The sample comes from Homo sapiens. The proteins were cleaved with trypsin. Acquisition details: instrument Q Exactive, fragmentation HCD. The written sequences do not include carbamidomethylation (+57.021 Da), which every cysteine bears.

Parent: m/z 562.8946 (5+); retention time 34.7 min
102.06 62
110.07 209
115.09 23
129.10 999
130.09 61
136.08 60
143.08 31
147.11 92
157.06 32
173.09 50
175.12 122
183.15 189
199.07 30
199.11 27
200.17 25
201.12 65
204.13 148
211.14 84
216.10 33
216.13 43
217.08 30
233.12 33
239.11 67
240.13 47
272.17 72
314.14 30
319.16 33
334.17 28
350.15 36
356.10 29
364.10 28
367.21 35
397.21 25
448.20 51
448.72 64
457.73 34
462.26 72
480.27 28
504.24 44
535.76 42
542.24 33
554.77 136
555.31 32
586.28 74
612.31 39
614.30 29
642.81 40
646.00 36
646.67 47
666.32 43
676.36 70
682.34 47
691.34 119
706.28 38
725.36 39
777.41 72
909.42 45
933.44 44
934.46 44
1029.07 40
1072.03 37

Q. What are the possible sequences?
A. KSDLDTSKPLSEKPITHKVEEEDGK
Assignment confidence: 99%
Other possibilities: nothing close

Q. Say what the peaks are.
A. 147.11: y1; 204.13: y2; 319.16: y3; 448.20: y4; 706.28: y6; 933.44: y8; 535.76: y9 2+; 586.28: y10 2+; 642.81: y11 2+; 691.34: y12 2+; 646.00: y17 3+; 216.13: b2; 129.10: y1-H2O; 130.09: y1-NH3; 682.34: y12-H2O 2+; 199.11: b2-NH3; 314.14: b3-NH3; 542.24: b5-NH3; 367.21: THK internal; 555.31: PLSEK internal; 102.06: immonium E; 110.07: immonium H

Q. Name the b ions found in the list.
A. b2.